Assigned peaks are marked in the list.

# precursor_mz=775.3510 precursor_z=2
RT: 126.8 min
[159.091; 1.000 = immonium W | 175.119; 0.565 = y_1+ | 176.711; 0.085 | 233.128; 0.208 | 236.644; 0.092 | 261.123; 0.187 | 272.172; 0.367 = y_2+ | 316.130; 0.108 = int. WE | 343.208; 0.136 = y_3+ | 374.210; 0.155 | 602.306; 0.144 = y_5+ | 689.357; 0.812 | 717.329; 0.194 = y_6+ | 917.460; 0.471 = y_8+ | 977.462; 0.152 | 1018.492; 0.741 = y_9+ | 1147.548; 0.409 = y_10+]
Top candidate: DTWETSLDC[Carbamidomethyl]VAPR
Reliability: 99%
Mass error: -0.3 ppm
Intensity explained: 71%
Bonds covered: 8 of 12
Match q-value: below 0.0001
Neutral mass: 1548.687 Da

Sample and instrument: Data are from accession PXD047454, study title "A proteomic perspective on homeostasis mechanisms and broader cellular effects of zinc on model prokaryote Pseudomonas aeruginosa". Sampled organism(s): Pseudomonas aeruginosa PAO1. Recorded for this sample: material: cells; medium: M9 minimal medium; time: 16 h (mid-log phase). The proteins underwent trypsin digestion. Run on Q Exactive.